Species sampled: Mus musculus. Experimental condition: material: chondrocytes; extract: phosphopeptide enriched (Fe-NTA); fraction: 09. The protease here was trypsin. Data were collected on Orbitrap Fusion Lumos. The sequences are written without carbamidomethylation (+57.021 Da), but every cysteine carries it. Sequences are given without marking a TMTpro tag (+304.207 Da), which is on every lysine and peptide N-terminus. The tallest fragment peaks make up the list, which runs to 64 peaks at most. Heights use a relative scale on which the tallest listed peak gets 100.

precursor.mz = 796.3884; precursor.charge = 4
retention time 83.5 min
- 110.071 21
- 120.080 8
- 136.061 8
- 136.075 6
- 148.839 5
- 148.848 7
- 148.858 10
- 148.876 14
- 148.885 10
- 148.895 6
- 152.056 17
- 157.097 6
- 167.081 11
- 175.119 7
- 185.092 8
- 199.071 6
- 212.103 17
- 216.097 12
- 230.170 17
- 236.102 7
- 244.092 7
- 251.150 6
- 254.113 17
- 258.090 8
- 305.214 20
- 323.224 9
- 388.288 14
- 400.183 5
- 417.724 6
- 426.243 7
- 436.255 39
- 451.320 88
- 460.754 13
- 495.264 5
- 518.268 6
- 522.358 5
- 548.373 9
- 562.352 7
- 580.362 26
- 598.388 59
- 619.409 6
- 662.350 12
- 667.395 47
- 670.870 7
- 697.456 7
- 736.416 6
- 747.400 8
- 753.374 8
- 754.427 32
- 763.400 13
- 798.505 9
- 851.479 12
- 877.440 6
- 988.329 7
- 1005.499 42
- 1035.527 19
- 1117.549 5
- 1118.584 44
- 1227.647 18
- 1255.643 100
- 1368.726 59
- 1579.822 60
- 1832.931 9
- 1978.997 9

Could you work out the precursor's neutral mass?
With 1.00728 as the proton mass, (m/z − 1.00728) × 4 = 3181.524 Da.

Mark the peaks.
y1 +K 451.320; y2 +E 580.362; y3 +S 667.395; y4 +S 754.427; y5 +P 851.479; y5++ 426.243; b1 +M 436.255; b3 +PE 662.350; b4 +T 763.400; b5 +N 877.440; b6 +Q 1005.499; b7 +L 1118.584; b8 +H 1255.643; b9 +L 1368.726; b11 +PN 1579.822; b15 1978.997; y2-H2O 562.352; y4-H2O 736.416; y6-H3PO4++ 460.754; y7-H3PO4 1035.527; y7-H3PO4++ 518.268; y12-H3PO4++ 753.374; b14-H2O 1832.931; b18-H3PO4++ 1117.549; a8 1227.647; int PS-CO 157.097; int PS-H2O 167.081; int PS 185.092; int PN 212.103; int TN 216.097; int LH 251.150; int PSSQ 400.183; immonium H 110.071; cleaved tag 305.214

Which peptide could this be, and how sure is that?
{"MPETNQLHLPNPSSQADS[Phospho]PSSEK": "confident, 99%"}

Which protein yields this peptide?
LIM and calponin homology domains-containing protein 1 (Limch1, Q3UH68), residues 734 to 756.

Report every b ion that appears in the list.
b1, b3, b4, b5, b6, b7, b8, b9, b11 and b15.

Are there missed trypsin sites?
Zero missed sites.